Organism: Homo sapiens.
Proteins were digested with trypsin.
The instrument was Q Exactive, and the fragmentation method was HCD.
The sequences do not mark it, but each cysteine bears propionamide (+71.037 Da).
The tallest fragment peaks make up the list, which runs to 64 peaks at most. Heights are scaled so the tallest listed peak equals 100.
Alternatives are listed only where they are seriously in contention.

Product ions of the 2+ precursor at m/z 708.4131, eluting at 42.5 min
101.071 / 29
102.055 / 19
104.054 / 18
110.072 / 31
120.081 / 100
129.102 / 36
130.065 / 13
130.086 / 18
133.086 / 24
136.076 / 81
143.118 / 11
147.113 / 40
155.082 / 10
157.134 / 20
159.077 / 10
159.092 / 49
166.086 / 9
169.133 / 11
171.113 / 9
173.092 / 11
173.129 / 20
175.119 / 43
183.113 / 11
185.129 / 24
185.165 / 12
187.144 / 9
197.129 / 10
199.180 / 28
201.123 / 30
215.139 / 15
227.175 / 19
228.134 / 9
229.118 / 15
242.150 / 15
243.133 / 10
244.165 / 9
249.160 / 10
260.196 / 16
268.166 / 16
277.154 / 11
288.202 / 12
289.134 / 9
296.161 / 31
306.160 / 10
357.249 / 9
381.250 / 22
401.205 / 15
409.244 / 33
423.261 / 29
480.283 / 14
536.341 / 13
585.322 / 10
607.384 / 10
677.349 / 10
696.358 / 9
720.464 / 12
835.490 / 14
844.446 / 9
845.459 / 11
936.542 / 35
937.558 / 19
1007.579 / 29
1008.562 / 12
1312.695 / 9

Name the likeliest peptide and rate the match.
(-17.03)-QAILATDLALYIK
Probability correct: 0.99

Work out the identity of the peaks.
- imm Q, 101.071
- y1-H2O, 129.102
- y1-NH3, 130.086
- imm Y, 136.076
- y1, 147.113
- a2, 155.082
- y2, 260.196
- a3, 268.166
- b3, 296.161
- a4, 381.250
- internal LATD, 401.205
- b4, 409.244
- y3, 423.261
- b5, 480.283
- y4, 536.341
- y5, 607.384
- b7, 696.358
- y6, 720.464
- y7, 835.490
- y8, 936.542
- y9, 1007.579

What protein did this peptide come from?
cGMP-specific 3',5'-cyclic phosphodiesterase (PDE5A, O76074), residues 718 to 730.

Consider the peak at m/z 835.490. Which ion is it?
m/z 835.490, ion y7, the last 7 residues (DLALYIK), charge 1+.

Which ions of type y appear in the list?
y1, y2, y3, y4, y5, y6, y7, y8 and y9.

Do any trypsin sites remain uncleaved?
Zero missed sites.